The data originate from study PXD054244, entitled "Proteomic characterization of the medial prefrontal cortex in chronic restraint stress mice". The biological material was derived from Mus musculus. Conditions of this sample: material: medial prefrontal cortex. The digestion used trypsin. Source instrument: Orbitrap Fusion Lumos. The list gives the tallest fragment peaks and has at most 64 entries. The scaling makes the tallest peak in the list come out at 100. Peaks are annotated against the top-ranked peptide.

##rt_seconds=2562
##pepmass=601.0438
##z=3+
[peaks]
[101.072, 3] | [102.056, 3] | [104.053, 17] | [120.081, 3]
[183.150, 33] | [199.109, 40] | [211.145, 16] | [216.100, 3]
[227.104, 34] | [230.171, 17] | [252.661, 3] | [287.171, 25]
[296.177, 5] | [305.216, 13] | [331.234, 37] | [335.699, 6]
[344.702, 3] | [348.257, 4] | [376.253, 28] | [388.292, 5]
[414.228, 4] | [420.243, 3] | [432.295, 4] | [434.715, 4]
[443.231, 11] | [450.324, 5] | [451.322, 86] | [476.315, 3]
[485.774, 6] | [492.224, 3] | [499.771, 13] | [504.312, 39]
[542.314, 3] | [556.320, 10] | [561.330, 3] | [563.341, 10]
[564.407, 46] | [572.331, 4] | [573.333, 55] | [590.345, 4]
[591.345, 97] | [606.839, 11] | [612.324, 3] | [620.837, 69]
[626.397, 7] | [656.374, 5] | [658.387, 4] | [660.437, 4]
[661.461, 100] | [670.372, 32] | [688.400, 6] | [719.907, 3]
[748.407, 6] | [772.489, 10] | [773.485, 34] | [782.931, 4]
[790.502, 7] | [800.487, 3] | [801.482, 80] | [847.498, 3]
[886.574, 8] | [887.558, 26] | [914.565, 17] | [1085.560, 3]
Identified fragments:
| m/z | ion |
|---|---|
| 451.322 | y1 |
| 564.407 | y2 |
| 661.461 | y3 |
| 331.234 | y3^2+ |
| 790.502 | y4 |
| 887.558 | y5 |
| 376.253 | b1 |
| 504.312 | b2 |
| 591.345 | b3 |
| 688.400 | b4 |
| 801.482 | b5 |
| 914.565 | b6 |
| 772.489 | y4-H2O |
| 573.333 | b3-H2O |
| 348.257 | a1 |
| 476.315 | a2 |
| 773.485 | a5 |
| 886.574 | a6 |
| 183.150 | PL-CO internal |
| 199.109 | PE-CO internal |
| 211.145 | PL internal |
| 216.100 | QS internal |
| 227.104 | PE internal |
| 101.072 | imm. Q |
| 102.056 | imm. E |
| 305.216 | cleaved tag |
Candidates:
- [+304.2071]-AQSPLLPEPLK[+304.2071], 0.99
Modifications: a TMTpro tag on the N-terminus and a TMTpro tag on K11; Chemical formula: C71[13C]14H143N15[15N]4O22; Cleavages seen: 10 of 10; Organism: Mus musculus; Observed mass: 1800.110 Da; Stretches of unproven order: none